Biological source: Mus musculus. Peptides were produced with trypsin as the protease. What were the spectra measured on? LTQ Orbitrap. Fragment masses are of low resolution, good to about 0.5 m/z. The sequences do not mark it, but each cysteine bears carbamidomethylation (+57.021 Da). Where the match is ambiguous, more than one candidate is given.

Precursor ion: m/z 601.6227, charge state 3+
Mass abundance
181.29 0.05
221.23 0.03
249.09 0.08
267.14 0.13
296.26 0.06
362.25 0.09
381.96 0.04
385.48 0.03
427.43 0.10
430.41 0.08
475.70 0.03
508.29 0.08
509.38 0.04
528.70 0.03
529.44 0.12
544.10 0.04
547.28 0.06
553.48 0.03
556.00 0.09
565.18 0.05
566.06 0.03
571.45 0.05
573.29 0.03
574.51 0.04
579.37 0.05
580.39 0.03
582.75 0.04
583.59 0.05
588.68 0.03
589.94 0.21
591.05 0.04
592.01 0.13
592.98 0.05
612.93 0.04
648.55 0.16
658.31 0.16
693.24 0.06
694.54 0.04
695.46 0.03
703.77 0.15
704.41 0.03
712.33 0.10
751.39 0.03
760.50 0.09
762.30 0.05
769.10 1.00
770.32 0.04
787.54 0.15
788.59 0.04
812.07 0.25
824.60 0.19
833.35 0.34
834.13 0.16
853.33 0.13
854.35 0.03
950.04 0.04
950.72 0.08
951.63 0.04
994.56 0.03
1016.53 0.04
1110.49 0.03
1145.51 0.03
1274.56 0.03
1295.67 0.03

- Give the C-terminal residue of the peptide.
  Arginine (R).

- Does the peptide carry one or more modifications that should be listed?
  Yep: a heavy SILAC label on K12 and a heavy SILAC label on R14.

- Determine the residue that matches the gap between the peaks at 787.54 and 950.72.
  The distance between the peaks is 163.18, which fits the residue mass of tyrosine (Y), 163.06.

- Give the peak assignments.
  181.29 → y1
249.09 → b2-H2O
267.14 → b2
296.26 → y2
362.25 → b3-H2O
427.43 → b7^2
430.41 → y3
508.29 → b4
529.44 → y4
556.00 → y8^2
573.29 → b9^2
579.37 → b5
612.93 → y9^2
648.55 → y10^2
658.31 → y5
693.24 → b6
703.77 → y11-H2O^2 or y11-NH3^2
712.33 → y11^2
769.10 → y12^2
787.54 → y6
788.59 → y6 13C
812.07 → b13^2
824.60 → y13-H2O^2
833.35 → y13^2
853.33 → b7
854.35 → b7 13C
950.72 → y7
951.63 → y7 13C
1016.53 → b8
1110.49 → y8
1145.51 → b9
1274.56 → b10
1295.67 → y10

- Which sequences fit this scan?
    HELQANCYEEVK[Label:13C(6)]DR[Label:13C(6)] | almost certain

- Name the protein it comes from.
  Cofilin-1 (Cfl1, P18760), residues 133 to 146.

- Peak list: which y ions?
  y1, y2, y3, y4, y5, y6, y7, y8, y9, y10, y11, y12 and y13.